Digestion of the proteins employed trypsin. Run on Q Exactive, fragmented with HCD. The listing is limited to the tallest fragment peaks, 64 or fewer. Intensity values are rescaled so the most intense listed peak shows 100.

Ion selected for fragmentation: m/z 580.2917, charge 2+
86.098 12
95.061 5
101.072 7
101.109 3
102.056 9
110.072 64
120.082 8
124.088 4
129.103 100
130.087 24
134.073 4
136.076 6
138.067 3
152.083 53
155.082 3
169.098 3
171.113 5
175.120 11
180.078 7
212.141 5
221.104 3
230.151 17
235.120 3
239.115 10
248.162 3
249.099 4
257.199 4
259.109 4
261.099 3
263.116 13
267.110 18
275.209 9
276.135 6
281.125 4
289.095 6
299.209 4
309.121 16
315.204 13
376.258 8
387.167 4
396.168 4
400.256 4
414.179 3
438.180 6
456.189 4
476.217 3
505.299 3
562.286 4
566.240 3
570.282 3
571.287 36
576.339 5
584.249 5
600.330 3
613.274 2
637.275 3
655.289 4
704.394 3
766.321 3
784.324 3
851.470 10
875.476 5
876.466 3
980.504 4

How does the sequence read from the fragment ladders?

Since the precursor at m/z 580.2917 has charge 2+, its neutral mass is 1158.569 Da.

y series, reading in from the C-terminus, initial value water plus a proton (19.018):
y2 275.209: +256.191 = a gap consistent with K + K
y3 376.258: +101.049 = T
y4 505.299: +129.041 = E
y5 576.339: +71.040 = A
y6 704.394: +128.055 = Q
y7 851.470: +147.076 = F
y8 980.504: +129.034 = E
What is left from the last y ion to MH+: 179.07 = H with the terminal +42.01

b ions in order from the N-terminus, measured from a proton (1.007):
b1 180.078: +179.071 = H with the terminal +42.01
b2 309.121: +129.043 = E
b3 456.189: +147.068 = F
b4 584.249: +128.060 = Q
b5 655.289: +71.040 = A
b6 784.324: +129.035 = E
Gap from the last b ion to MH+ - H2O: 357.24 = a gap (residues unknown)

Putting the steps together: (+42.01)-HEFQAET{256.191}. This is not a full sequence.

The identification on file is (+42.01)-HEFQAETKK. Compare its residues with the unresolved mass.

KK weighs 256.190, for the gap of 256.191.
Calculated mass 1158.567 Da; observed 1158.569 Da.

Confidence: 0.90
Matched peaks: [(101.07, "imm Q"), (101.11, "imm K"), (102.06, "imm E"), (110.07, "imm H"), (120.08, "imm F"), (129.10, "y1-H2O"), (130.09, "y1-NH3"), (152.08, "a1"), (180.08, "b1"), (212.14, "internal-TK-H2O"), (230.15, "internal-TK"), (257.20, "y2-H2O"), (275.21, "y2"), (276.14, "internal-FQ"), (281.13, "a2"), (309.12, "b2"), (376.26, "y3"), (438.18, "b3-H2O"), (456.19, "b3"), (476.22, "internal-EFQA"), (505.30, "y4"), (566.24, "b4-H2O"), (571.29, "p-H2O²⁺"), (576.34, "y5"), (584.25, "b4"), (637.28, "b5-H2O"), (655.29, "b5"), (704.39, "y6"), (766.32, "b6-H2O"), (784.32, "b6"), (851.47, "y7"), (980.50, "y8")]